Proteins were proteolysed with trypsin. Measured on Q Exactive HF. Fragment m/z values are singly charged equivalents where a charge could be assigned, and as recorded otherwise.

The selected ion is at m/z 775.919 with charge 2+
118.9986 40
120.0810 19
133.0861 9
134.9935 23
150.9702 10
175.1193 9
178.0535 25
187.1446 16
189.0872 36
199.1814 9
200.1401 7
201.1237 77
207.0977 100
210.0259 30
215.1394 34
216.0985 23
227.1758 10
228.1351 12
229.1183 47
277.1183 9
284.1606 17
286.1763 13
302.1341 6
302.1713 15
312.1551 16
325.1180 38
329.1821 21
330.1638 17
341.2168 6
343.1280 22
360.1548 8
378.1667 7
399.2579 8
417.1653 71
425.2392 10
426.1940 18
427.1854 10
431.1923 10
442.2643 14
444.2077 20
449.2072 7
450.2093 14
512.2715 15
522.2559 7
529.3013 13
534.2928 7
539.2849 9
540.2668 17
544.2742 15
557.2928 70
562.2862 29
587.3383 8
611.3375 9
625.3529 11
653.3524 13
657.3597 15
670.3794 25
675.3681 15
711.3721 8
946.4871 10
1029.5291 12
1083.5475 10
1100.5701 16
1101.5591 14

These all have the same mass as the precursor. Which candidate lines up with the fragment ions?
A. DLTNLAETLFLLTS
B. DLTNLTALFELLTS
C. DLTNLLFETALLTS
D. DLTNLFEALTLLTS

Answer: C
b and y ions that find a matching peak: 5 for A, 5 for B, 7 for C and 5 for D.

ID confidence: 99%
Peak labels:
207.0977 y_2
229.1183 b_2
330.1638 b_3
444.2077 b_4
557.2928 b_5
670.3794 b_6
946.4871 b_8
189.0872 y_2-H2O
587.3383 y_6-H2O
312.1551 b_3-H2O
426.1940 b_4-H2O
427.1854 b_4-NH3
539.2849 b_5-H2O
540.2668 b_5-NH3
653.3524 b_6-NH3
1029.5291 b_9-H2O
1100.5701 b_10-H2O
201.1237 a_2
302.1713 a_3
529.3013 a_5
187.1446 internal-LT-CO
199.1814 internal-LL-CO
200.1401 internal-NL-CO
215.1394 internal-LT
216.0985 internal-TN
227.1758 internal-LL
228.1351 internal-NL
277.1183 internal-FE
286.1763 internal-TAL
302.1341 internal-ETA
329.1821 internal-LTN
341.2168 internal-NLL
360.1548 internal-FET-H2O
378.1667 internal-FET
399.2579 internal-TALL
442.2643 internal-LTNL
120.0810 imm. F